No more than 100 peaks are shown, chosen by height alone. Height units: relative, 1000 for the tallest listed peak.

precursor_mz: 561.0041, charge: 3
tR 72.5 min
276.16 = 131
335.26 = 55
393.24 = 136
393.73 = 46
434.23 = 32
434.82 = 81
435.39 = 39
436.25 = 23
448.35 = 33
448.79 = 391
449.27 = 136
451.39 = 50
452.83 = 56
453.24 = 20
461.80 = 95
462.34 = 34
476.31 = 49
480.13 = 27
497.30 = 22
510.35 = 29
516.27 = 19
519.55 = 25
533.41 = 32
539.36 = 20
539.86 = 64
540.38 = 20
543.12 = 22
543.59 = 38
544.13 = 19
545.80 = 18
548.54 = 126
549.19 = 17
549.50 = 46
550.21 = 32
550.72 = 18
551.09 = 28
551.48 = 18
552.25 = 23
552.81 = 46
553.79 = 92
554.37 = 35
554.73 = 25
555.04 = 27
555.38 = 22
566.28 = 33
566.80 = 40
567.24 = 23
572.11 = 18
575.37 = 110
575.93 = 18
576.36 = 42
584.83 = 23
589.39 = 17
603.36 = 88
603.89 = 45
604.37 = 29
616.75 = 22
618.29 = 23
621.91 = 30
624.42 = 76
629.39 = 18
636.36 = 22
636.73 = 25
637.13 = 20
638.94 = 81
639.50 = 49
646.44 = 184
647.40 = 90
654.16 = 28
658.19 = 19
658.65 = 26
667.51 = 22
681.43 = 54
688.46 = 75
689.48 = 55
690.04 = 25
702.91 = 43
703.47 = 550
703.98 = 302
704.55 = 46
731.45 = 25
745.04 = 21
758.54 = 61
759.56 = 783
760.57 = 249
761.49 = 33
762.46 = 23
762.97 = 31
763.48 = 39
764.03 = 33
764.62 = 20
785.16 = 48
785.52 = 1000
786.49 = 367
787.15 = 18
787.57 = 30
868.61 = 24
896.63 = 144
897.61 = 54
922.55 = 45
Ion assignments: 276.16 = y(2), 476.31 = y(4), 575.37 = y(5), 688.46 = y(6), 785.52 = y(7), 393.24 = y(7)²⁺, 922.55 = y(8), 461.80 = y(8)²⁺, 434.23 = b(1), 533.41 = b(2), 646.44 = b(3), 759.56 = b(4), 896.63 = b(5), 448.79 = b(5)²⁺, 553.79 = b(7)²⁺, 603.36 = b(8)²⁺, 638.94 = b(9)²⁺, 703.47 = b(10)²⁺, 647.40 = b(3)+i, 760.57 = b(4)+i, 786.49 = y(7)+i, 897.61 = b(5)+i
Peptide matches:
#1 (+304.21)-EVLLHPLVAETR | very strong
Modified residues: a TMTpro tag on the N-terminus
Elemental formula: C70[13C]7H130N18[15N]2O21
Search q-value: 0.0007
From protein: V-set and immunoglobulin domain containing 10 like (VSIG10L, F7DFE6)
Position in protein: 645-656
Organism: Macaca mulatta
Neutral mass: 1679.990 Da

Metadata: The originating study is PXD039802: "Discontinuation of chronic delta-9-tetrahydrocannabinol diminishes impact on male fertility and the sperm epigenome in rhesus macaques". The sample analysed here came from Macaca mulatta. Sample details: run type: fraction series; material: seminal fluid; mixed conditions: pre-THC, moderate THC, heavy THC and post-discontinuation samples plus pooled reference. The protease used was trypsin. The data come from Orbitrap Fusion. MS2 resolution: low (0.5 m/z tolerance).